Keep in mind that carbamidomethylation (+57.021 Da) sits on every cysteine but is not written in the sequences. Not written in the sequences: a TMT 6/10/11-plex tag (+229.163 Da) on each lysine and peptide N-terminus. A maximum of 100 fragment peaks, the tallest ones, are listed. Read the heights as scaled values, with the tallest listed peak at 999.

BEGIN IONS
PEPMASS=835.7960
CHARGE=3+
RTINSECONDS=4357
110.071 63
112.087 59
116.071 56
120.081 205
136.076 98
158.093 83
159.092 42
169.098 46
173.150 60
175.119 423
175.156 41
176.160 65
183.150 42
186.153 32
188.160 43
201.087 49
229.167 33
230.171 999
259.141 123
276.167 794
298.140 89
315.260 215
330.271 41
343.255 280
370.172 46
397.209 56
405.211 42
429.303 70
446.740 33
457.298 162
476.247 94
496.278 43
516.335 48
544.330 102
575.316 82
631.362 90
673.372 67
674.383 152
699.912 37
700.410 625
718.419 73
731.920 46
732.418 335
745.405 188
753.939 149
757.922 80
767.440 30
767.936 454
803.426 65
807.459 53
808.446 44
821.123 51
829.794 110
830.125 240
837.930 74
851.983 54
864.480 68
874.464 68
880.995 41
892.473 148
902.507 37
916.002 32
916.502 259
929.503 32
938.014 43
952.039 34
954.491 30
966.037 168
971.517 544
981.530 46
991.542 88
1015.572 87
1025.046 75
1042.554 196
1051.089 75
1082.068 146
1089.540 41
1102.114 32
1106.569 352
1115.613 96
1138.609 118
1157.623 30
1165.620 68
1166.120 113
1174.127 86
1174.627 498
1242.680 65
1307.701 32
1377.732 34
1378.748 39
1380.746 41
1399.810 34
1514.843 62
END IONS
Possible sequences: {"LNSSNFVDKAPAEVVAETR": 0.99}
Modified residues: only the fixed ones | Chemical formula: C104[13C]8H183N27[15N]2O35 | Calculated mass: 2504.3640 Da | Explained intensity: 79% | Bonds covered: 18 of 18 | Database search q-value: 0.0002 | Organism: Synechococcus sp. | Precursor neutral mass: 2504.366 Da
Annotation: 230.171 is intact tag, 276.167 is y2, 700.410 is y11++, 971.517 is y9, 767.936 is b10++, 175.119 is y1, 1106.569 is b8, 732.418 is b9++, 343.255 is b1, 916.502 is b13++, 830.125 is prec-NH3+++, 315.260 is a1, 120.081 is imm. F, 1042.554 is y10, 745.405 is b5, 966.037 is b14++, 457.298 is b2, 674.383 is y6, 892.473 is b6, 1082.068 is y18++, 259.141 is y2-NH3, 829.794 is prec-H2O+++, 544.330 is b3, 1115.613 is b17++, 476.247 is y4, 631.362 is b4, 298.140 is PAE internal, 991.542 is b7, 1015.572 is b15++, 158.093 is y1-NH3, 575.316 is y5, 757.922 is y12++, 1025.046 is y17++, 1051.089 is b16++, 429.303 is a2, 864.480 is a6, 874.464 is y8, 803.426 is y7, 1514.843 is y12, 112.087 is imm. R-NH3, 397.209 is PAEV internal, 851.983 is b12++, 807.459 is y13++, 201.087 is AE internal, 516.335 is a3, 169.098 is AP internal, 981.530 is y16++, 938.014 is y15++, 496.278 is PAEVV internal, 405.211 is y3, 880.995 is y14++, 1089.540 is b8-NH3, 1399.810 is y11, 929.503 is y15-NH3++, 1157.623 is b18-NH3++, 954.491 is y9-NH3

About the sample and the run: The sample was prepared from Synechococcus elongatus PCC 7942 = FACHB-805. Sample details: strain: PCC 7942; time: dawn; extract: soluble supernatant fraction. For digestion, trypsin was used. These are HCD spectra acquired on Orbitrap Fusion Lumos.